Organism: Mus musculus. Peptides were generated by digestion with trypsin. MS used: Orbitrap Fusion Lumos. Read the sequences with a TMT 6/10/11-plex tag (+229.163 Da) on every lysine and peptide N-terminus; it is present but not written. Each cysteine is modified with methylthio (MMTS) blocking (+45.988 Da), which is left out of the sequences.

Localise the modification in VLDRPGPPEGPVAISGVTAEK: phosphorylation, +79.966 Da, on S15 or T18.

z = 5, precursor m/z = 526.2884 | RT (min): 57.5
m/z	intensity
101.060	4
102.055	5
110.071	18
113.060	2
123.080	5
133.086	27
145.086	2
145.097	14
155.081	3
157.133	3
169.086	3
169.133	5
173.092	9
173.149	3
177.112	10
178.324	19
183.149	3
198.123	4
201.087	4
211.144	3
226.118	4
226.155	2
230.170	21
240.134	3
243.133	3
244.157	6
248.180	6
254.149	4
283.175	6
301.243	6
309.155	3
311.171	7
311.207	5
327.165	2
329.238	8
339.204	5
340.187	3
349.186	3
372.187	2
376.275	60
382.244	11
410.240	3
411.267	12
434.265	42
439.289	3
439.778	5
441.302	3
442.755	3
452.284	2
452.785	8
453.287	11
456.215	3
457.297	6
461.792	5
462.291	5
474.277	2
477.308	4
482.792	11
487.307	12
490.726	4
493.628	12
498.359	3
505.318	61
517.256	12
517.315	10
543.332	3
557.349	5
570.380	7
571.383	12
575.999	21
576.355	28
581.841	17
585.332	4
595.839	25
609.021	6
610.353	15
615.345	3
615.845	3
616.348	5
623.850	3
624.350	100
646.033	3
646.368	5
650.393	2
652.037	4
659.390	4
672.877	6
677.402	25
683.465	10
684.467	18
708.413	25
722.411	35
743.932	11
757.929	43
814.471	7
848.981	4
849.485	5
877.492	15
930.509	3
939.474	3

Localized to S15: VLDRPGPPEGPVAIS(ph)GVTAEK. A fit to y4++ at 339.204 and y4 at 677.402 is obtained with S15 and not with T18.

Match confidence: 99%
Interpreted peaks: imm. E 102.055 | int. TA-CO 145.097 | int. PG 155.081 | int. TA 173.092 | int. AE 201.087 | cleaved tag 230.170 | y2-H2O++ 244.157 | int. GPV 254.149 | a1 301.243 | b1 329.238 | y4++ 339.204 | int. PGPP 349.186 | y1 376.275 | b6++ 434.265 | b7-NH3++ 474.277 | b7++ 482.792 | y2-H2O 487.307 | y2 505.318 | b3 557.349 | y3 576.355 | b9++ 595.839 | b10-H2O++ 615.345 | b10-H2O++ M+1 615.845 | b10++ 624.350 | y4-H2O 659.390 | b11++ 672.877 | y4 677.402 | b12++ 722.411 | b13++ 757.929 | b14++ 814.471 | b15-H3PO4++ 848.981 | b15-H3PO4++ M+1 849.485 | b16-H3PO4++ 877.492